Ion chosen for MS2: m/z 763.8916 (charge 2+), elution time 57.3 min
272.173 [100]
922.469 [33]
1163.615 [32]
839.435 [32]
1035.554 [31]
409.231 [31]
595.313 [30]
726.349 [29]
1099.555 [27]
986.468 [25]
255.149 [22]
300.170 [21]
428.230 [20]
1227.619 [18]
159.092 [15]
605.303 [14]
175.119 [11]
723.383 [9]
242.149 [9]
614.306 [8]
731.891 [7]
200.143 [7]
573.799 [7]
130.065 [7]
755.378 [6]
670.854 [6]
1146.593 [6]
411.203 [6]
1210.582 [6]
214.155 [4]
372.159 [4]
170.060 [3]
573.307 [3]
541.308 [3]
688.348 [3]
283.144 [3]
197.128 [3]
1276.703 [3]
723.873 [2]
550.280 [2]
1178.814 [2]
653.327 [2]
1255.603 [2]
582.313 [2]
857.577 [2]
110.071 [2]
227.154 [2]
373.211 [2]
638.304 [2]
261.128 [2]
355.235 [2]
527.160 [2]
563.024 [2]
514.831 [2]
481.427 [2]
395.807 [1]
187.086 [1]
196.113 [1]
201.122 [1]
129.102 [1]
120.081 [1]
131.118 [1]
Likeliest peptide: WLQLM[Oxidation]LMWHPR
Chance of being right: 0.99
Other contenders: none
Molecular formula: C72H107N19O14S2; Bond coverage: 10 of 10; Observed mass: 1525.769 Da; Residues the ladder does not order: none
Annotation:
  175.119 y1+ +R
  272.173 y2+ +P
  409.231 y3+ +H
  595.313 y4+ +W
  726.349 y5+ +M
  839.435 y6+ +L
  986.468 y7+ +M[Oxidation]
  1099.555 y8+ +L
  550.280 y8++
  1227.619 y9+ +Q
  614.306 y9++
  670.854 y10++ +L
  300.170 b2+ +WL
  428.230 b3+ +Q
  541.308 b4+ +L
  688.348 b5+ +M[Oxidation]
  1255.603 b9+
  255.149 y2-NH3+
  922.469 y7-CH4SO+
  1035.554 y8-CH4SO+
  1163.615 y9-CH4SO+
  1210.582 y9-NH3+
  582.313 y9-CH4SO++
  1276.703 y10-CH4SO+
  411.203 b3-NH3+
  731.891 parent-CH4SO++
  755.378 parent-NH3++
  214.155 internal LQ-CO
  242.149 internal LQ
  261.128 internal LM[Oxidation]
  355.235 internal LQL
  110.071 H immonium
  159.092 W immonium

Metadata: The sample derives from Homo sapiens. Peptides were produced with trypsin as the protease. The fragments were produced by HCD.